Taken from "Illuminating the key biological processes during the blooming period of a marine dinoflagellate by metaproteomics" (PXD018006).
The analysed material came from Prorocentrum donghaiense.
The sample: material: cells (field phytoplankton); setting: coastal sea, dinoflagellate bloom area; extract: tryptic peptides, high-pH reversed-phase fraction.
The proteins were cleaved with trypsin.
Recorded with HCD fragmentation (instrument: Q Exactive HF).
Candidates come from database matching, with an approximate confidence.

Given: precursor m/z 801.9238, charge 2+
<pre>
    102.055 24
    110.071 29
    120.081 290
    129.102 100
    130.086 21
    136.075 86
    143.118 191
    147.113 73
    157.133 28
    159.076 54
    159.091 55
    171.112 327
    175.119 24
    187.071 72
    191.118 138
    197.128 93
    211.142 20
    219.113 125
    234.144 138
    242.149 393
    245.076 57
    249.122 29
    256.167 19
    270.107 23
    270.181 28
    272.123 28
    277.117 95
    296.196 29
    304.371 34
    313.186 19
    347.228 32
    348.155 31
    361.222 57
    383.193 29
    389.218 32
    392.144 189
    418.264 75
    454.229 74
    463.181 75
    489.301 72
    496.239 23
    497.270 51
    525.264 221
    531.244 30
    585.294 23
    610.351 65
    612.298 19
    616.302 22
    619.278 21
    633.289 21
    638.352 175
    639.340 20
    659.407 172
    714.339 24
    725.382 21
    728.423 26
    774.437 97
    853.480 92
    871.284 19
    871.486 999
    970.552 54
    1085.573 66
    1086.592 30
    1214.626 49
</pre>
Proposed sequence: GIAFEDVPN[Deamidated]GLAALSK (0.99)
Mods: deamidation on N9 | Calculated monoisotopic mass: 1601.8301 Da | Precursor mass error: +1.8 ppm | Precursor neutral mass: 1601.833 Da | Residues whose order the peaks leave open: G1-I2, G10-L11
Matched peaks:
<pre>
    102.055 24 = immonium E
    110.071 29 = unassigned
    120.081 290 = immonium F
    129.102 100 = y1-H2O
    130.086 21 = y1-NH3
    136.075 86 = unassigned
    143.118 191 = a2
    147.113 73 = y1
    157.133 28 = unassigned
    159.076 54 = unassigned
    159.091 55 = unassigned
    171.112 327 = b2
    175.119 24 = unassigned
    187.071 72 = unassigned
    191.118 138 = int. AF-CO
    197.128 93 = int. VP
    211.142 20 = unassigned
    219.113 125 = int. AF
    234.144 138 = y2
    242.149 393 = b3
    245.076 57 = int. ED
    249.122 29 = int. FE-CO
    256.167 19 = int. LAA
    270.107 23 = int. PN[Deamidated]G
    270.181 28 = unassigned
    272.123 28 = unassigned
    277.117 95 = int. FE
    296.196 29 = unassigned
    304.371 34 = unassigned
    313.186 19 = int. GLAA
    347.228 32 = y3
    348.155 31 = int. AFE
    361.222 57 = a4
    383.193 29 = int. PN[Deamidated]GL
    389.218 32 = b4
    392.144 189 = int. FED
    418.264 75 = y4
    454.229 74 = int. PN[Deamidated]GLA
    463.181 75 = int. AFED
    489.301 72 = y5
    496.239 23 = unassigned
    497.270 51 = unassigned
    525.264 221 = int. PN[Deamidated]GLAA
    531.244 30 = unassigned
    585.294 23 = unassigned
    610.351 65 = unassigned
    612.298 19 = unassigned
    616.302 22 = unassigned
    619.278 21 = unassigned
    633.289 21 = b6
    638.352 175 = unassigned
    639.340 20 = unassigned
    659.407 172 = y7
    714.339 24 = b7-H2O
    725.382 21 = unassigned
    728.423 26 = unassigned
    774.437 97 = y8
    853.480 92 = y9-H2O
    871.284 19 = unassigned
    871.486 999 = y9
    970.552 54 = y10
    1085.573 66 = y11
    1086.592 30 = unassigned
    1214.626 49 = y12
</pre>